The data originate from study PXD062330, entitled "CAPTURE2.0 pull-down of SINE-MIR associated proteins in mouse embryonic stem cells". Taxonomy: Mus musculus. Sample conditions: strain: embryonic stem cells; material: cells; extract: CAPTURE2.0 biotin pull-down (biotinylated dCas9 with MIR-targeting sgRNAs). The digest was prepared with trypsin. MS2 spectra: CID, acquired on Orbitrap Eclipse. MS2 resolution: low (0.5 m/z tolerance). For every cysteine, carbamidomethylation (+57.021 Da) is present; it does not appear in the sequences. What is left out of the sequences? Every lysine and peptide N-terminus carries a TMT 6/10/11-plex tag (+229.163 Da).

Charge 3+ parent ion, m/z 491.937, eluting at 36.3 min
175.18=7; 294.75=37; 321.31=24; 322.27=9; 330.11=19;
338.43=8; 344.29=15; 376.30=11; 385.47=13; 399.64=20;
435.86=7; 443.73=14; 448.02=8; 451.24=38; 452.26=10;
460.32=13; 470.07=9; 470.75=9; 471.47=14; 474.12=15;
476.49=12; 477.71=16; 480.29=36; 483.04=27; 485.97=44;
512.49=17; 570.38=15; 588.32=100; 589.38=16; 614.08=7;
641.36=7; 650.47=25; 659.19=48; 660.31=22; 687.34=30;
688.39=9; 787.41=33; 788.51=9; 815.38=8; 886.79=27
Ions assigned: 175.18 y1 +R, 451.24 y3 +FE, 687.34 y5 +VH, 344.29 y5(2+), 815.38 y6 +Q, 787.41 b6, 512.49 b8(2+) +VH, 650.47 b10(2+) +FE, 321.31 b5-H2O(2+), 385.47 b6-H2O(2+), 294.75 y4(2+) or b4(2+), 330.11 b5(2+) or y8(3+), 443.73 y7(2+) or b7(2+), 570.38 b4-H2O or y10-H2O(2+), 588.32 y4 or b4, 485.97 precursor-H2O(3+), 452.26 y3+i, 688.39 y5+i, 788.51 b6+i
Ranking:
- SLGTAQVHFER (firm)
Calculated mass: 1472.7939 Da
Bond coverage: 4 of 10
Precursor neutral mass: 1472.789 Da